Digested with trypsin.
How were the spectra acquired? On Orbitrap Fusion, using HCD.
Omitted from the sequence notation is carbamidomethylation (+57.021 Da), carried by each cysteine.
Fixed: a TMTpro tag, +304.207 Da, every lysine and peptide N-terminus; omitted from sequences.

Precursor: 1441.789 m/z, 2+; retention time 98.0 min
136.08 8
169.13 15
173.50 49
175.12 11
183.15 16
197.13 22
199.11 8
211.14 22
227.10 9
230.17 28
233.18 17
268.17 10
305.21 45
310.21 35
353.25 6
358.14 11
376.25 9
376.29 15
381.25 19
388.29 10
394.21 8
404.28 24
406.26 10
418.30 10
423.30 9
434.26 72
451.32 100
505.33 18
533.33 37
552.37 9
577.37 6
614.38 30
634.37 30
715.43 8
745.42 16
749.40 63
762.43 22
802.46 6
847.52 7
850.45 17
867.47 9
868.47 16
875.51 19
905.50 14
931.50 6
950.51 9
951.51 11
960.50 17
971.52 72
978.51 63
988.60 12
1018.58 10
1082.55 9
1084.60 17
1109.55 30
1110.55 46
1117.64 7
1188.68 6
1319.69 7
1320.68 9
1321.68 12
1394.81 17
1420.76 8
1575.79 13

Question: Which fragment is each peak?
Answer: 451.32 y(1), 614.38 y(2), 745.42 y(3), 971.52 y(5), 1084.60 y(6), 434.26 b(1), 533.33 b(2), 634.37 b(3), 749.40 b(4), 850.45 b(5), 978.51 b(6), 1109.55 b(7), 1319.69 b(9), 960.50 b(6)-H2O, 406.26 a(1), 505.33 a(2), 950.51 a(6), 169.13 internal PV-CO, 183.15 internal PL-CO, 197.13 internal PV, 199.11 internal PE-CO, 211.14 internal PL, 227.10 internal PE, 268.17 internal VAP, 310.21 internal PLV, 358.14 internal PEM, 381.25 internal PLVA, 423.30 internal PVIL, 577.37 internal PLVAPV, 136.08 imm Y, 305.21 whole tag, 951.51 a(6) M+1, 1320.68 b(9) M+1, 1321.68 b(9) M+2

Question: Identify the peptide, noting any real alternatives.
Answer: EVTDTQMPLVAPVILPEMYK
Estimated probability: 90%

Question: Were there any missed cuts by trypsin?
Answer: None present.

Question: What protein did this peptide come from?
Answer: Importin 9 (Ipo9, D4A857), residues 176 to 195.